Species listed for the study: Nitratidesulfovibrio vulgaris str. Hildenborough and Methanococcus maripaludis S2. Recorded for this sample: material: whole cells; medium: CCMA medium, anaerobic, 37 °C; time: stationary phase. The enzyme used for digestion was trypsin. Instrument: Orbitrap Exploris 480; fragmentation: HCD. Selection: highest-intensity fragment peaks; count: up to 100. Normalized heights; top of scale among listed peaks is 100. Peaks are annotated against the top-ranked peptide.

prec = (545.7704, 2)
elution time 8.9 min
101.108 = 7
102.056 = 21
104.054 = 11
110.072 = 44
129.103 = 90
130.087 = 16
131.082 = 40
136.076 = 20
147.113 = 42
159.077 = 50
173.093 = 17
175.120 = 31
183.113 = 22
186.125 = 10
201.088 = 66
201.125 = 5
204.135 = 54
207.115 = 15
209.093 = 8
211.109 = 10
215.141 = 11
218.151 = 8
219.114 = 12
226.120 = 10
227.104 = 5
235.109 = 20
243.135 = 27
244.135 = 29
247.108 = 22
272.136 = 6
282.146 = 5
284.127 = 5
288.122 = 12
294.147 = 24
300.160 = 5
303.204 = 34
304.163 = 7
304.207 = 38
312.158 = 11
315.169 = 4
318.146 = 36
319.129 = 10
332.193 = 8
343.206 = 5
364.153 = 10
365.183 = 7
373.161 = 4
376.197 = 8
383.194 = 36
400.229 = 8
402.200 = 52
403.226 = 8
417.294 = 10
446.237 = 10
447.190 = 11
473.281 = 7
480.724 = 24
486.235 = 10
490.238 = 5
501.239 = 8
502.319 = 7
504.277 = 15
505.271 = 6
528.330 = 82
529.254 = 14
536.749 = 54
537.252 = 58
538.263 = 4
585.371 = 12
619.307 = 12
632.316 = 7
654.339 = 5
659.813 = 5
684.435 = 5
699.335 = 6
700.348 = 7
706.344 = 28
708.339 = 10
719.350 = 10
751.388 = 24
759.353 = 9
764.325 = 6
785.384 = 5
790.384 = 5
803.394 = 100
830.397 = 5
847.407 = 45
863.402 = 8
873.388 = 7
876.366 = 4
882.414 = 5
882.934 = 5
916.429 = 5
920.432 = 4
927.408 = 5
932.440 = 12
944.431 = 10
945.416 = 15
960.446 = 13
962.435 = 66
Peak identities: {"a1": 101.108, "y1-H2O": 129.103, "y1-NH3": 130.087, "y1": 147.113, "y2-NH3": 201.125, "y2": 218.151, "b2-H2O": 226.120, "b2-NH3": 227.104, "b3-NH3": 284.127, "y3-NH3": 315.169, "y3": 332.193, "y4": 446.237, "prec-NH3(2+)": 537.252, "y5": 632.316, "y6": 719.350, "y7": 790.384, "y8": 847.407, "b8": 873.388, "a9": 916.429, "b9-NH3": 927.408, "b9": 944.431, "y9-NH3": 945.416, "y9": 962.435}
Best candidate: KN(deam)GASWNNAK
Probability correct: 99%
Calculated monoisotopic mass: 1089.5203 Da
Error: +5.4 ppm
From protein: Ketol-acid reductoisomerase (NADP(+)) (ilvC, Q6LZH4)
Position in protein: 48-57
Species: Methanococcus maripaludis
Measured neutral mass: 1089.526 Da
Order taken from the database: none